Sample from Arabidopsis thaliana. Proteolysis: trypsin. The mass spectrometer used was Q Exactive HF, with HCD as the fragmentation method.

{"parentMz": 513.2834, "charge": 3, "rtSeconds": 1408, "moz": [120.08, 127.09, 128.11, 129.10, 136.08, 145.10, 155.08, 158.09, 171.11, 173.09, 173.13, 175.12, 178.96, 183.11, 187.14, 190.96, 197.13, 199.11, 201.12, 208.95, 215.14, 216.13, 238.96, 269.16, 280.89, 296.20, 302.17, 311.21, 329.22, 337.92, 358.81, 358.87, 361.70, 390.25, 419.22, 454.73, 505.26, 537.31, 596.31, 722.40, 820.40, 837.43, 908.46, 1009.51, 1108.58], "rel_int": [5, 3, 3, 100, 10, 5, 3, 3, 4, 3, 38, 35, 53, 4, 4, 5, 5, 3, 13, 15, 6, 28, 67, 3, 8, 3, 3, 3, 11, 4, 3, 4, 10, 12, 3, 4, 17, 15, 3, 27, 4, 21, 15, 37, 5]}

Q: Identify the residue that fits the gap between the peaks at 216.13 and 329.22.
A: The difference is 113.09, which corresponds to leucine or isoleucine (L/I), residue mass 113.08.

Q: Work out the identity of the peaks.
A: [(173.13, "internal TV-CO"), (1009.51, "y9"), (175.12, "y1"), (216.13, "b2"), (722.40, "y6"), (837.43, "y7"), (505.26, "y9++"), (537.31, "y4"), (908.46, "y8"), (201.12, "internal TV"), (390.25, "y3"), (329.22, "b3"), (361.70, "y6++"), (215.14, "internal IT"), (197.13, "internal IT-H2O"), (120.08, "F immonium"), (145.10, "internal TA-CO"), (1108.58, "y10"), (820.40, "y7-NH3"), (454.73, "y8++"), (187.14, "internal IT-CO"), (183.11, "internal TV-H2O"), (419.22, "y7++"), (199.11, "b2-NH3"), (596.31, "y11-H2O++"), (311.21, "b3-H2O"), (173.09, "internal TA"), (158.09, "y1-NH3"), (302.17, "internal TVT"), (269.16, "y4++"), (155.08, "internal TA-H2O")]

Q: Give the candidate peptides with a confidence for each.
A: SKITVTADGQFSKR [99%]

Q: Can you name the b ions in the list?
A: b2 and b3.